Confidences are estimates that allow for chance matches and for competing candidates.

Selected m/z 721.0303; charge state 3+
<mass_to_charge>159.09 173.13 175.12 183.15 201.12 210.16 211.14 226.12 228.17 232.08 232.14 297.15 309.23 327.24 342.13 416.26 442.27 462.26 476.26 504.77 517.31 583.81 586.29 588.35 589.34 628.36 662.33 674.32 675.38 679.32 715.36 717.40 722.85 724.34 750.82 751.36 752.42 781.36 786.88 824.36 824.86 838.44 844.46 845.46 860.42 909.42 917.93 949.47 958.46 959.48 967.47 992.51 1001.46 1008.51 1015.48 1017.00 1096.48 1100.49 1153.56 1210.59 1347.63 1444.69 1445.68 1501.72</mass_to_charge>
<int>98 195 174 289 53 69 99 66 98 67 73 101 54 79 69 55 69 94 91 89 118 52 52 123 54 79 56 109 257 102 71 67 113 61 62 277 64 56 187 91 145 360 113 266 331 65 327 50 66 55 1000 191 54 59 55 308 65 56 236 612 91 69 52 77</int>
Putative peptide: KVVDFAGPHGWEYSATALGR
Est. probability: 0.99
Modifications: none
Formula: C99H145N27O28
Precursor error: -2.9 ppm
Bond coverage: 18 of 19
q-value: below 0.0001
Taxon: Frankia alni
Observed mass: 2160.069 Da
Order taken from the database: A17-L18
Assignments: 159.09 = imm. W, 175.12 = y1, 210.16 = b2-18, 211.14 = b2-17, 226.12 = int AGP, 228.17 = b2, 232.14 = y2, 309.23 = b3-18, 327.24 = b3, 416.26 = y4, 442.27 = b4, 476.26 = b9^2+, 504.77 = b10^2+, 517.31 = y5, 588.35 = y6, 589.34 = b5, 662.33 = b12^2+, 674.32 = y12^2+, 675.38 = y7, 715.36 = precursor-17^3+, 717.40 = b7, 722.85 = y13^2+, 751.36 = y14^2+, 786.88 = y15^2+, 838.44 = y8, 860.42 = y16^2+, 909.42 = y17-17^2+, 917.93 = y17^2+, 949.47 = y9-18, 958.46 = y18-18^2+, 967.47 = y9, 1008.51 = b10, 1017.00 = y19^2+, 1153.56 = y10, 1210.59 = y11, 1347.63 = y12, 1444.69 = y13, 1501.72 = y14

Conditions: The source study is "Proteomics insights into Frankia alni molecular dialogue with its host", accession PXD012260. Source species: Frankia alni ACN14a. Sample details: strain: ACN14a. The peptides result from digestion with trypsin. The measurements were made on Q Exactive.